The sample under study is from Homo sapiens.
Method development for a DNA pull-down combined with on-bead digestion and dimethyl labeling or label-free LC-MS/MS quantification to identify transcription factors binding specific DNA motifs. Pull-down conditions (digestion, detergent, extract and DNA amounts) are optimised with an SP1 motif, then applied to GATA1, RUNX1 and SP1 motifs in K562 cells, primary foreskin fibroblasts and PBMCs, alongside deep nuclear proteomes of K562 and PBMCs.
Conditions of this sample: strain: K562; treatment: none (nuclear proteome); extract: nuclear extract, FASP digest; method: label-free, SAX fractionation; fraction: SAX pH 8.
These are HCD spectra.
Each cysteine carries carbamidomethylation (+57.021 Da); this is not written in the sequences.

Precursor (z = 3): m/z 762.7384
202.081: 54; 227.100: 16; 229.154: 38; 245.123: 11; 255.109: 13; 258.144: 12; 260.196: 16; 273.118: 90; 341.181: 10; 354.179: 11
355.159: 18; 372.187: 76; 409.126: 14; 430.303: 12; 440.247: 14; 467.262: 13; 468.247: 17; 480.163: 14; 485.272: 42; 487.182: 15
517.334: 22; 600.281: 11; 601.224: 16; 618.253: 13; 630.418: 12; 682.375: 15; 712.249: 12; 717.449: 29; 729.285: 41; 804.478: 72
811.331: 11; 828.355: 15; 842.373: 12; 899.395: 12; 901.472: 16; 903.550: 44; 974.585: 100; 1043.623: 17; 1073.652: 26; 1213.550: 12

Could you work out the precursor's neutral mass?
First m/z − 1.00728, then × 3: 2285.193 Da.

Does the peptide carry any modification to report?
No reportable modification.

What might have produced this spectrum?
NSAVLPEMENQVAVSSLSAVIK
Estimated confidence: 99%

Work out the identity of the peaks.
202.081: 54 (b2); 227.100: 16 (internal PE); 229.154: 38 (none); 245.123: 11 (a3); 255.109: 13 (b3-18); 258.144: 12 (internal SAV); 260.196: 16 (y2); 273.118: 90 (b3); 341.181: 10 (none); 354.179: 11 (b4-18)
355.159: 18 (b4-17); 372.187: 76 (b4); 409.126: 14 (none); 430.303: 12 (y4); 440.247: 14 (none); 467.262: 13 (b5-18); 468.247: 17 (b5-17); 480.163: 14 (none); 485.272: 42 (b5); 487.182: 15 (internal PEME)
517.334: 22 (y5); 600.281: 11 (none); 601.224: 16 (internal PEMEN); 618.253: 13 (none); 630.418: 12 (y6); 682.375: 15 (none); 712.249: 12 (none); 717.449: 29 (y7); 729.285: 41 (internal PEMENQ); 804.478: 72 (y8)
811.331: 11 (none); 828.355: 15 (none); 842.373: 12 (none); 899.395: 12 (none); 901.472: 16 (y17^2); 903.550: 44 (y9); 974.585: 100 (y10); 1043.623: 17 (none); 1073.652: 26 (y11); 1213.550: 12 (b11)

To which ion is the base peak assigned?
That's y10 at m/z 974.585, in other words the last 10 residues (AVSSLSAVIK), charge 1+.

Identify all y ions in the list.
y2, y4, y5, y6, y7, y8, y9, y10, y11 and y17.